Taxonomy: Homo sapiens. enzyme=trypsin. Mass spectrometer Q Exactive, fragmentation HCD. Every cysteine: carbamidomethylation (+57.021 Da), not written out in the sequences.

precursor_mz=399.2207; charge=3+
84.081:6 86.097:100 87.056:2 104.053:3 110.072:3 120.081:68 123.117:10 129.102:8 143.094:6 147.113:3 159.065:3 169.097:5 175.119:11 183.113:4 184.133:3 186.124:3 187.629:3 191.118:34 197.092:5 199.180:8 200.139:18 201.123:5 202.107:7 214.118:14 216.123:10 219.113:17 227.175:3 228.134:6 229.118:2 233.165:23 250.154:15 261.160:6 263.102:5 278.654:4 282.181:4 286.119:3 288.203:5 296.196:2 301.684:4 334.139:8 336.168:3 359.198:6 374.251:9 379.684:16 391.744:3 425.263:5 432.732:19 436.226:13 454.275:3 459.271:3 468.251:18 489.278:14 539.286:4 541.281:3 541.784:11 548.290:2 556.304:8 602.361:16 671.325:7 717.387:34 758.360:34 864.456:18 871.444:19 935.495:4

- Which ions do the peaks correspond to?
  84.081 [immonium K-NH3], 86.097 [immonium L/I], 120.081 [immonium F], 175.119 [y1], 187.629 [y3²⁺], 191.118 [internal FA-CO], 200.139 [internal AK], 201.123 [internal DL-CO], 219.113 [internal FA], 229.118 [internal DL], 233.165 [a2], 261.160 [b2], 263.102 [internal FD], 301.684 [y5²⁺], 334.139 [internal AFD], 359.198 [y6²⁺], 374.251 [y3], 432.732 [y7²⁺], 468.251 [y8²⁺], 489.278 [y4], 541.784 [y9²⁺], 602.361 [y5], 717.387 [y6], 864.456 [y7], 935.495 [y8]

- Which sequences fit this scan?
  {"IFAFDLDAKR": "99%"}

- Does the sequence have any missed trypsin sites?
  1 found, after K9.

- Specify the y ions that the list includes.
  y1, y3, y4, y5, y6, y7, y8 and y9.